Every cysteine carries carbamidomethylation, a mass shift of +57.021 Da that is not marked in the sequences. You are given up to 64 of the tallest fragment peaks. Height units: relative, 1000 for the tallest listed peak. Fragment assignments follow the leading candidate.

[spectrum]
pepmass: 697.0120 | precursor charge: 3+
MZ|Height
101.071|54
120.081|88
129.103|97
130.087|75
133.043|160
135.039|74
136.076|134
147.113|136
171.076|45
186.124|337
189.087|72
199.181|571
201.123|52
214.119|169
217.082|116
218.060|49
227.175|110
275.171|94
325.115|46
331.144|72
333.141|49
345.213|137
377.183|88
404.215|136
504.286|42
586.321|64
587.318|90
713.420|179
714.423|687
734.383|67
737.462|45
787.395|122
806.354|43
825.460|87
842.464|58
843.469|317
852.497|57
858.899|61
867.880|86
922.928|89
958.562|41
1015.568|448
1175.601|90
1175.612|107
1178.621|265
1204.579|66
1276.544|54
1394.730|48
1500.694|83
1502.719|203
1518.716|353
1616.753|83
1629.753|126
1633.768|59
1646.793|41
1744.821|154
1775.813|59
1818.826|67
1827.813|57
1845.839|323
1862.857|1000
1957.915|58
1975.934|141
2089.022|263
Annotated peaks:
- 147.113: y1 +K
- 345.213: y3 +PT
- 587.318: y5 +NQ
- 1518.716: y14
- 1646.793: y15 +Q
- 1775.813: y16 +E
- 1862.857: y17 +S
- 1975.934: y18 +I
- 227.175: b2 +LI
- 1502.719: b14
- 1616.753: b15 +N
- 1744.821: b16 +Q
- 129.103: y1-H2O
- 130.087: y1-NH3
- 1500.694: y14-H2O
- 1629.753: y15-NH3
- 1845.839: y17-NH3
- 922.928: y17-H2O 2+
- 1957.915: y18-H2O
- 199.181: a2
- 2089.022: precursor
- 189.087: int SE-CO
- 201.123: int IS
- 217.082: int SE
- 101.071: immonium Q
Interpretation: LISEQPVAQNLVGDNQPTK with a calcium ion in place of two protons (+37.947 Da); the site is not settled
Certainty: probable, 90%
Protein match: Variant surface glycoprotein MITAT 1.2 (P26332)

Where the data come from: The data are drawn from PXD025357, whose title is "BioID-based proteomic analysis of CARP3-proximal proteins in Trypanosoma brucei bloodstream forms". Organism of origin: Trypanosoma brucei. The sample: material: cells; time: bloodstream form. The peptides come from proteins digested with trypsin. The peptides were measured on Q Exactive. Processing: isotope clusters collapsed and converted to charge 1; other peaks left as measured.